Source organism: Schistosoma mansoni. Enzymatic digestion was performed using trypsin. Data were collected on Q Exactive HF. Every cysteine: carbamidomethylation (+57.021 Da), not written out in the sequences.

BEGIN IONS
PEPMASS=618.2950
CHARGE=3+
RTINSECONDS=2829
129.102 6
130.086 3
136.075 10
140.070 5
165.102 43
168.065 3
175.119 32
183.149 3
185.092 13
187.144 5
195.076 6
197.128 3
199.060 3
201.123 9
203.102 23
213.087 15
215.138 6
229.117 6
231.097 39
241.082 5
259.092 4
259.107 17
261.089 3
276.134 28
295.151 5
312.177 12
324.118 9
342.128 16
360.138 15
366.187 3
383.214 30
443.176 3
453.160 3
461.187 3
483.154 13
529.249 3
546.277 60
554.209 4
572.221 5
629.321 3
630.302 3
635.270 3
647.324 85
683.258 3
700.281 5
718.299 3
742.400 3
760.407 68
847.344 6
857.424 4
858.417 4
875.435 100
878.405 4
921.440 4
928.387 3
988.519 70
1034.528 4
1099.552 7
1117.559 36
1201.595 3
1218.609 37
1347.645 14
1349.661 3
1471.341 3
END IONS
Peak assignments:
175.119  y1
312.177  y2
383.214  y3
546.277  y4
647.324  y5
760.407  y6
875.435  y7
988.519  y8
1117.559  y9
1218.609  y10
1347.645  y11
276.134  b2
635.270  b5
295.151  y2-NH3
366.187  y3-NH3
529.249  y4-NH3
630.302  y5-NH3
742.400  y6-H2O
857.424  y7-H2O
1099.552  y9-H2O
259.107  b2-NH3
718.299  b6-H2O
847.344  b7-H2O
187.144  int. LT-CO
197.128  int. LT-H2O
201.123  int. LD-CO
203.102  int. TE-CO
213.087  int. TE-H2O
215.138  int. LT
229.117  int. LD
231.097  int. TE
241.082  int. EE-H2O
259.092  int. EE
342.128  int. TEE-H2O
360.138  int. TEE
461.187  int. TEET
136.075  immonium Y
Best match: FQTEETELDLTYAHR
Confidence: near certain, 99%
Mods: none; Chemical formula: C81H121N21O29; Theoretical neutral mass: 1851.8639 Da; Intensity explained: 83%; Bond coverage: 12 of 14; Protein: Glucose-6-phosphate 1-dehydrogenase (A0A5K4F9P4); Species: Schistosoma mansoni